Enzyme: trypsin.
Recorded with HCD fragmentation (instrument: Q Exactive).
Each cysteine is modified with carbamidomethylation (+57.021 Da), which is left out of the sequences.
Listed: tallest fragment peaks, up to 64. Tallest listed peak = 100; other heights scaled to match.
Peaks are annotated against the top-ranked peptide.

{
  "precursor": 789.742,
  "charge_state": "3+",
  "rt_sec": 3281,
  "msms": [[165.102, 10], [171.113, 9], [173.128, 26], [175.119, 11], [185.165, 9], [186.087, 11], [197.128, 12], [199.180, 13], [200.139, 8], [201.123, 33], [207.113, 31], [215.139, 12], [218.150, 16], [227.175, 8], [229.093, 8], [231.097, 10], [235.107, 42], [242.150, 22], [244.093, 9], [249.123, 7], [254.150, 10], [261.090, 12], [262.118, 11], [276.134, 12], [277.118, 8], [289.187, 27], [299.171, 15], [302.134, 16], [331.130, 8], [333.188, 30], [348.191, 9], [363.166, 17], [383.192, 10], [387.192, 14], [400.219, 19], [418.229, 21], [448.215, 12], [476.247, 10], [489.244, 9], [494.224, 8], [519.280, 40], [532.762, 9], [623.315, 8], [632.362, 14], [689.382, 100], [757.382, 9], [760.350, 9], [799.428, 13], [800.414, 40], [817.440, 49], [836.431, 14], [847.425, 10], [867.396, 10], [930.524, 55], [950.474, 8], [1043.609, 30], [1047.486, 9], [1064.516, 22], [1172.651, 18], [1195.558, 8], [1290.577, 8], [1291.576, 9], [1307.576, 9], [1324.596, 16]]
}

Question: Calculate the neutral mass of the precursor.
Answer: Mass (neutral) 2366.204 Da, computed as (m/z − 1.00728) × 3.

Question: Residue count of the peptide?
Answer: 22 residues.

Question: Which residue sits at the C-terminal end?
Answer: It is lysine (K).

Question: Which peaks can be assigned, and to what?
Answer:
internal-IG: 171.113
internal-QG: 186.087
internal-IT-H2O: 197.128
internal-II-CO: 199.180
y2-H2O+: 200.139
y2-NH3+: 201.123
a2+: 207.113
internal-IT: 215.139
y2+: 218.150
internal-II: 227.175
internal-NN: 229.093
internal-TE: 231.097
b2+: 235.107
internal-IQ: 242.150
internal-ME: 261.090
internal-FN: 262.118
internal-GAF: 276.134
y3+: 289.187
internal-IQG: 299.171
internal-TEA: 302.134
b3+: 348.191
y4-H2O+: 400.219
y4+: 418.229
b5+: 476.247
y5+: 519.280
b6+: 623.315
y6+: 632.362
y7+: 689.382
y14-H2O++: 757.382
y8-H2O+: 799.428
y8-NH3+: 800.414
y8+: 817.440
b8+: 836.431
y9+: 930.524
b9+: 950.474
y10+: 1043.609
b10-NH3+: 1047.486
b10+: 1064.516
y11+: 1172.651
b11+: 1195.558
b12-NH3+: 1307.576
b12+: 1324.596

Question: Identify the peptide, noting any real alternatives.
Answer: YAIGAFNVNNMEIIQGITEAAK (very strong)

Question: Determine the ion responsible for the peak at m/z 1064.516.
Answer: The peak at m/z 1064.516 is b10+: the first 10 residues (YAIGAFNVNN), charge 1+.

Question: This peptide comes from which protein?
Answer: Fructose-bisphosphate aldolase (Cthe_0349, A3DCA8, Acetivibrio thermocellus), residues 18 to 39; the same sequence is also encoded elsewhere (other genes: 1).

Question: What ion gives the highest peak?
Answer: The ion y7+ gives the peak at m/z 689.382; it corresponds to the last 7 residues (GITEAAK), charge 1+.

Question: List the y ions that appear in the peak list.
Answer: y2, y3, y4, y5, y6, y7, y8, y9, y10 and y11.